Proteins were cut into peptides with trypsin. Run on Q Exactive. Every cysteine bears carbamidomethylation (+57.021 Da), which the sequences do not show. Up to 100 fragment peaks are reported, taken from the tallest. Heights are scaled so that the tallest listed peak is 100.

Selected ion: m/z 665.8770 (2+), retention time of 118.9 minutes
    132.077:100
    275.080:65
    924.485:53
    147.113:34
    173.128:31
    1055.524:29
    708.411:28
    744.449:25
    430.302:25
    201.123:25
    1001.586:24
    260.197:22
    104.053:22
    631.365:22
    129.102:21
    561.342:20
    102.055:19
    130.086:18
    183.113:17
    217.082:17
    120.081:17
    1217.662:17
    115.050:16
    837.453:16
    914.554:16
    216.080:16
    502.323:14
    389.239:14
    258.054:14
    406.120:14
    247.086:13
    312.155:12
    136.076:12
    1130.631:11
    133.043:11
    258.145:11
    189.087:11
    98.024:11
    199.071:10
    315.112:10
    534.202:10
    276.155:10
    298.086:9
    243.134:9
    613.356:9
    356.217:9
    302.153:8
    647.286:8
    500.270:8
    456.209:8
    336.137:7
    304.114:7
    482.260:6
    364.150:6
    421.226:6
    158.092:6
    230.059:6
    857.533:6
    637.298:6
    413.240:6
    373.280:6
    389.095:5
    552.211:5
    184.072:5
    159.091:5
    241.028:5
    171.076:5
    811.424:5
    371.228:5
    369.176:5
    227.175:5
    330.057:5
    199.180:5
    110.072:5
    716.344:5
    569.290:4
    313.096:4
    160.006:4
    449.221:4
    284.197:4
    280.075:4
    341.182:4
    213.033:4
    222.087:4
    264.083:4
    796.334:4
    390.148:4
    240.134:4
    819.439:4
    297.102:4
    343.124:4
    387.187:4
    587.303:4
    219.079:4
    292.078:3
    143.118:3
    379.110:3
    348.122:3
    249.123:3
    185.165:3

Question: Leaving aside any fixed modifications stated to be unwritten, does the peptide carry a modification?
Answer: Negative.

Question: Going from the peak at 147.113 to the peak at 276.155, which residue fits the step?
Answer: A gap of 129.042 fits glutamate (E), residue mass 129.043.

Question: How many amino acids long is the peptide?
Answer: 12 residues.

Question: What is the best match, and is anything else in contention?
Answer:
1) ISESGLIEILEK (confidence 99%)

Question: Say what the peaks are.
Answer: 147.11 [y1], 276.16 [y2], 389.24 [y3], 502.32 [y4], 631.37 [y5], 744.45 [y6], 857.53 [y7], 914.55 [y8], 1001.59 [y9], 1130.63 [y10], 1217.66 [y11], 201.12 [b2], 587.30 [b6], 129.10 [y1-H2O], 130.09 [y1-NH3], 258.15 [y2-H2O], 371.23 [y3-H2O], 613.36 [y5-H2O], 183.11 [b2-H2O], 312.16 [b3-H2O], 456.21 [b5-H2O], 569.29 [b6-H2O], 811.42 [b8-H2O], 173.13 [a2], 284.20 [internal GLI], 304.11 [internal SES], 356.22 [internal LIE], 387.19 [internal ESGL], 413.24 [internal GLIE], 102.06 [Imm-E]
Likely co-fragmented peptide: NCMSEFMGLIK (2+), giving 260.20 [y2], 275.08 [b2], 373.28 [y3], 406.12 [b3], 430.30 [y4], 561.34 [y5], 708.41 [y6], 837.45 [y7], 924.49 [y8], 1055.52 [y9]